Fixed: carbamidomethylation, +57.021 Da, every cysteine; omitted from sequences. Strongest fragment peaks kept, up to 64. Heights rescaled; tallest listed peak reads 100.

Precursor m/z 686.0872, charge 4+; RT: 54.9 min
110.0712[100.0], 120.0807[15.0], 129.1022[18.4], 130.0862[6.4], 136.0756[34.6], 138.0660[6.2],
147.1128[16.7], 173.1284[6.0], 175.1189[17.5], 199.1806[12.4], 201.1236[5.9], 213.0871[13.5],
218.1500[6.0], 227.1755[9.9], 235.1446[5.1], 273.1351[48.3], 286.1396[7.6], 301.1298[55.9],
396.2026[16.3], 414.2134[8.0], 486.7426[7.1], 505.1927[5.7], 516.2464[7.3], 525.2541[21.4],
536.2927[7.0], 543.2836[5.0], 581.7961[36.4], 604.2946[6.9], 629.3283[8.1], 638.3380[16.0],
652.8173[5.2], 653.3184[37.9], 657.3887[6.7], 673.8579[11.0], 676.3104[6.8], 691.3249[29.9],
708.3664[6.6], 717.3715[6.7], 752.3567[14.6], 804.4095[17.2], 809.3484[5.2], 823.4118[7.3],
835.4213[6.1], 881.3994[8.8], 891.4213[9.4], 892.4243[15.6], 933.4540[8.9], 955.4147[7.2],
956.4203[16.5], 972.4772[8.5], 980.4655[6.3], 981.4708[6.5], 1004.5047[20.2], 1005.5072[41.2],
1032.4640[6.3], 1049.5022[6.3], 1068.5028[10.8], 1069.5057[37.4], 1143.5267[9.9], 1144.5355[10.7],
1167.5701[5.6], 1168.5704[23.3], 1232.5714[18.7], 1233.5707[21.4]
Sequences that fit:
* EIRHPETGELLASPDYEISEEQAK [almost certain, 99%]
Modified residues: none | Chemical formula: C118H185N31O44 | Calculated mass: 2740.3192 Da | Precursor mass error: +0.2 ppm | Cleavages seen: 13 of 23 | Taxon: Dehalobacter restrictus | Neutral mass: 2740.320 Da | Stretches of unproven order: E1-H4, P5-E9, P14-D15, E20-Q22
Assignments: 147.11 y1; 218.15 y2; 604.29 y5; 691.32 y6; 804.41 y7; 933.45 y8; 536.29 b4; 1049.50 b9; 525.25 b9 2+; 581.80 b10 2+; 638.34 b11 2+; 673.86 b12 2+; 717.37 b13 2+; 823.41 b15 2+; 129.10 y1-H2O; 130.09 y1-NH3; 201.12 y2-NH3; 981.47 y18-H2O 2+; 516.25 b9-H2O 2+; 629.33 b11-H2O 2+; 708.37 b13-H2O 2+; 199.18 internal LL-CO; 213.09 internal PD; 227.18 internal LL; 505.19 internal PDYE; 110.07 H immonium; 136.08 Y immonium
Probable second peptide in the scan: HYLFDEM[Oxidation]LER [z=2] - 175.12 y1; 301.13 b2; 414.21 b3; 676.31 b5; 955.41 y7; 1068.50 y8

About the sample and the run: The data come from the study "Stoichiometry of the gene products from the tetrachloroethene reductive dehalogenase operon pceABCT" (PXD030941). Source organism: Dehalobacter restrictus. Peptides were produced with trypsin as the protease. The instrument was Orbitrap Exploris 480, and the fragmentation method was HCD.